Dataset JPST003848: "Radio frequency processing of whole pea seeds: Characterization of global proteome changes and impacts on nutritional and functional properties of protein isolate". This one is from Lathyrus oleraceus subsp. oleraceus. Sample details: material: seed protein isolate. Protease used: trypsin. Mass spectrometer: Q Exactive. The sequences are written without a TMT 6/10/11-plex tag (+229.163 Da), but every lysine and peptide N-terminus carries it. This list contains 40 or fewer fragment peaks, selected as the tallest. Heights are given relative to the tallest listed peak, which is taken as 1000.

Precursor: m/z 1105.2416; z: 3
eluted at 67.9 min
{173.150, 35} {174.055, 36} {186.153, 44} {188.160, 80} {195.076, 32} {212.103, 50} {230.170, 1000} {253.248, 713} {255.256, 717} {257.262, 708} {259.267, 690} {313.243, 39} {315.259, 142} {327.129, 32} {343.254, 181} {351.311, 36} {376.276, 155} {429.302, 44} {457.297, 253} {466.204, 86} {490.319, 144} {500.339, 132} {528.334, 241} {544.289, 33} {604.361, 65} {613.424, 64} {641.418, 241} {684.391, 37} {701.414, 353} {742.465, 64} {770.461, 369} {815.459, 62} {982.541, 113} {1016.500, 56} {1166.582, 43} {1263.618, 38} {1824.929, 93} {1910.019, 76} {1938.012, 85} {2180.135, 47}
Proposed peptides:
  LNALEPDNRIESEGGLIETW(+31.99)NPNNK: probable
Formula: C137[13C]8H231N37[15N]2O49
Calculated mass: 3312.6992 Da
Precursor error: +1.1 ppm
Explained intensity: 56%
Bond coverage: 15 of 24
Protein match: Legumin A2 (LEGA2, P15838)
Position in protein: 37-61
Taxon: Pisum sativum
Neutral mass: 3312.703 Da
Fragment ions:
cleaved tag: 230.17
b5: 770.46
y4: 701.41
b2: 457.30
b3: 528.33
b4: 641.42
b1: 343.25
y1: 376.28
y2: 490.32
a1: 315.26
a3: 500.34
b7: 982.54
b15: 1824.93
b16: 1938.01
a16: 1910.02
y3: 604.36
a5: 742.47
a4: 613.42
y5: 815.46
y6-NH3: 1016.50
b18: 2180.14
a2: 429.30
y18 2+: 1166.58
y8: 1263.62
y4-NH3: 684.39
internal PDN: 327.13